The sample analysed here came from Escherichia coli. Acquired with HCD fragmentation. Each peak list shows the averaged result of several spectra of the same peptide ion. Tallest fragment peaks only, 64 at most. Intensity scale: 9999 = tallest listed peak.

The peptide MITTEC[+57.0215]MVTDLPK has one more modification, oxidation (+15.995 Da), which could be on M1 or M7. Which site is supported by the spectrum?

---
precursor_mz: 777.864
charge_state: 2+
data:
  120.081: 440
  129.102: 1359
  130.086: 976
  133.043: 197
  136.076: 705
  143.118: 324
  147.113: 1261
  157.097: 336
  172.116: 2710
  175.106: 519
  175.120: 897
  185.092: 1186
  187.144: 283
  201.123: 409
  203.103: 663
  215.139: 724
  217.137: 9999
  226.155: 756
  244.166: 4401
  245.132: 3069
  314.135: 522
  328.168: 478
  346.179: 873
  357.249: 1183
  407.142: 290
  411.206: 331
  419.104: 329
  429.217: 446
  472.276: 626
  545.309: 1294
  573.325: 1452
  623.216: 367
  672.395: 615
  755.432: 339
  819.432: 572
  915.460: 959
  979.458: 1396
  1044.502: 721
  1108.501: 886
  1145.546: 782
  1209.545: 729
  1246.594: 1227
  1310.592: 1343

With the modification at M7, the peptide reads MITTEC[+57.0215]M[+15.9949]VTDLPK. Looking at b2 at 245.132, y8 at 979.458 and y11 at 1310.592, the match is with M7, not with M1.

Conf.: 0.99
Labelled peaks:
y1-H2O	129.102
y1-NH3	130.086
imm. C(cam)	133.043
y1	147.113
int TT-CO	175.106
int TT-H2O	185.092
int IT-CO	187.144
int VT	201.123
int TT	203.103
int IT	215.139
a2	217.137
y2-H2O	226.155
y2	244.166
b2	245.132
b3-H2O	328.168
b3	346.179
y3	357.249
int C[+57.0215]M[+15.9949]V	407.142
b4-H2O	429.217
y4	472.276
y5	573.325
y6	672.395
y7-CH4SO	755.432
y7	819.432
y8-CH4SO	915.460
y8	979.458
y9-CH4SO	1044.502
y9	1108.501
y10-CH4SO	1145.546
y10	1209.545
y11-CH4SO	1246.594
y11	1310.592